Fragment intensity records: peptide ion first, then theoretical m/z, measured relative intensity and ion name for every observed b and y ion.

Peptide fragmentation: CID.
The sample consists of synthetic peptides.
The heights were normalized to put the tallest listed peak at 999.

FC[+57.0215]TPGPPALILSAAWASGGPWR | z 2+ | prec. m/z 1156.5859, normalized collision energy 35
• 409.154 / 20 b3
• 458.251 / 20 y3
• 515.273 / 20 y4
• 572.294 / 50 y5
• 573.278 / 20 y11²⁺
• 629.820 / 20 y12²⁺
• 659.326 / 120 y6
• 660.281 / 50 b6
• 686.362 / 20 y13²⁺
• 730.363 / 140 y7
• 742.904 / 20 y14²⁺
• 757.334 / 20 b7
• 828.371 / 40 b8
• 875.475 / 210 y17²⁺
• 903.986 / 40 y18²⁺
• 916.442 / 130 y8
• 941.455 / 40 b9
• 952.513 / 999 y19²⁺
• 987.480 / 100 y9
• 1003.036 / 370 y20²⁺
• 1054.539 / 60 b10
• 1058.517 / 100 y10
• 1083.052 / 40 y21²⁺
• 1145.549 / 110 y11
• 1167.623 / 20 b11
• 1254.655 / 30 b12
• 1258.633 / 120 y12
• 1325.692 / 50 b13
• 1371.717 / 90 y13
• 1396.729 / 60 b14
• 1484.801 / 80 y14
• 1555.838 / 10 y15
• 1582.809 / 70 b15
• 1652.891 / 40 y16
• 1653.846 / 50 b16
• 1740.878 / 20 b17
• 1749.943 / 50 y17
• 1806.965 / 20 y18
• 1854.921 / 10 b19
• 1904.018 / 40 y19

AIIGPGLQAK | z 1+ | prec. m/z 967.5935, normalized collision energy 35
• 346.208 / 40 y3
• 452.287 / 10 b5
• 459.293 / 40 y4
• 509.308 / 80 b6
• 516.314 / 30 y5
• 613.367 / 390 y6
• 622.392 / 120 b7
• 670.388 / 999 y7
• 750.451 / 150 b8
• 783.472 / 480 y8
• 821.488 / 180 b9
• 896.556 / 20 y9

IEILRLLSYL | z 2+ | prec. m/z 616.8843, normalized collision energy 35
• 243.134 / 470 b2
• 295.165 / 190 y2
• 313.205 / 40 b5²⁺
• 356.218 / 110 b3
• 369.747 / 80 b6²⁺
• 382.197 / 240 y3
• 426.289 / 150 b7²⁺
• 439.279 / 20 y7²⁺
• 469.302 / 250 b4
• 469.805 / 410 b8²⁺
• 495.281 / 260 y4
• 495.821 / 100 y8²⁺
• 551.337 / 310 b9²⁺
• 560.342 / 999 y9²⁺
• 608.365 / 500 y5
• 625.403 / 60 b5
• 738.487 / 90 b6
• 764.466 / 80 y6
• 851.571 / 949 b7
• 877.551 / 60 y7
• 938.603 / 290 b8
• 990.635 / 180 y8
• 1101.667 / 100 b9
• 1119.677 / 20 y9

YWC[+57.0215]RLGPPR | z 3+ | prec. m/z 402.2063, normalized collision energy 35
• 136.589 / 80 y2²⁺
• 175.119 / 10 y1
• 272.172 / 10 y2
• 333.644 / 40 b4²⁺
• 348.219 / 40 y6²⁺
• 350.150 / 150 b2
• 369.224 / 60 y3
• 390.187 / 60 b5²⁺
• 418.697 / 40 b6²⁺
• 426.246 / 50 y4
• 428.235 / 999 y7²⁺
• 521.274 / 360 y8²⁺
• 539.330 / 30 y5

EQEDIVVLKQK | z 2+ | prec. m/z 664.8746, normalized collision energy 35
• 258.108 / 180 b2
• 357.747 / 30 y6²⁺
• 387.151 / 10 b3
• 403.266 / 40 y3
• 471.803 / 20 y8²⁺
• 502.178 / 999 b4
• 516.350 / 50 y4
• 527.793 / 60 b9²⁺
• 536.324 / 470 y9²⁺
• 591.822 / 110 b10²⁺
• 600.353 / 130 y10²⁺
• 615.419 / 90 y5
• 714.330 / 30 b6
• 813.399 / 20 b7
• 827.571 / 120 y7
• 942.598 / 10 y8
• 1054.578 / 100 b9
• 1071.641 / 120 y9
• 1182.636 / 200 b10

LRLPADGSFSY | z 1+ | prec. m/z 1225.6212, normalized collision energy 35
• 383.277 / 10 b3
• 551.366 / 20 b5
• 666.393 / 999 b6
• 843.352 / 40 y8
• 956.436 / 40 y9
• 957.515 / 10 b9
• 1044.547 / 50 b10

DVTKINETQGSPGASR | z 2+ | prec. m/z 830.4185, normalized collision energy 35
• 262.151 / 30 y2
• 316.150 / 60 b3
• 333.188 / 60 y3
• 390.210 / 30 y4
• 430.715 / 15 y9²⁺
• 444.245 / 104 b4
• 487.262 / 731 y5
• 495.236 / 30 y10²⁺
• 515.264 / 30 b9²⁺
• 543.775 / 45 b10²⁺
• 552.257 / 15 y11²⁺
• 557.329 / 328 b5
• 574.294 / 149 y6
• 587.291 / 104 b11²⁺
• 608.799 / 15 y12²⁺
• 631.316 / 492 y7
• 664.328 / 45 b13²⁺
• 671.372 / 89 b6
• 672.847 / 388 y13²⁺
• 723.371 / 567 y14²⁺
• 743.363 / 60 b15²⁺
• 759.374 / 224 y8
• 772.905 / 522 y15²⁺
• 800.415 / 268 b7
• 860.422 / 462 y9
• 901.463 / 45 b8
• 989.465 / 224 y10
• 1029.521 / 89 b9
• 1086.543 / 104 b10
• 1103.508 / 999 y11
• 1173.575 / 224 b11
• 1216.592 / 552 y12
• 1327.649 / 45 b13
• 1344.687 / 30 y13
• 1398.686 / 45 b14
• 1445.734 / 15 y14
• 1485.718 / 45 b15

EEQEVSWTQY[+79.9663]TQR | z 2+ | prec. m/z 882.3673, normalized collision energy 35
• 303.178 / 20 y2
• 387.151 / 10 b3
• 404.225 / 80 y3
• 516.194 / 30 b4
• 615.262 / 170 b5
• 624.774 / 10 y9²⁺
• 647.255 / 140 y4
• 689.295 / 50 y10²⁺
• 702.294 / 50 b6
• 753.325 / 50 y11²⁺
• 775.313 / 180 y5
• 817.846 / 50 y12²⁺
• 876.361 / 210 y6
• 989.421 / 30 b8
• 1062.440 / 270 y7
• 1117.480 / 30 b9
• 1149.472 / 999 y8
• 1248.541 / 150 y9
• 1360.509 / 60 b10
• 1377.583 / 20 y10
• 1461.557 / 20 b11
• 1589.616 / 20 b12

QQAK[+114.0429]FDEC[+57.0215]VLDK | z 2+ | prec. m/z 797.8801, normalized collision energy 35
• 257.124 / 20 b2
• 262.140 / 130 y2
• 328.162 / 40 b3
• 375.224 / 240 y3
• 439.700 / 10 y7²⁺
• 474.292 / 90 y4
• 570.299 / 20 b4
• 610.772 / 20 b9²⁺
• 634.323 / 609 y5
• 667.314 / 20 b10²⁺
• 669.822 / 380 y10²⁺
• 717.368 / 40 b5
• 724.827 / 110 b11²⁺
• 733.851 / 40 y11²⁺
• 763.365 / 360 y6
• 832.395 / 30 b6
• 878.392 / 460 y7
• 961.437 / 20 b7
• 1025.461 / 999 y8
• 1121.468 / 30 b8
• 1220.536 / 30 b9
• 1267.599 / 80 y9
• 1333.620 / 30 b10
• 1338.636 / 130 y10
• 1448.647 / 50 b11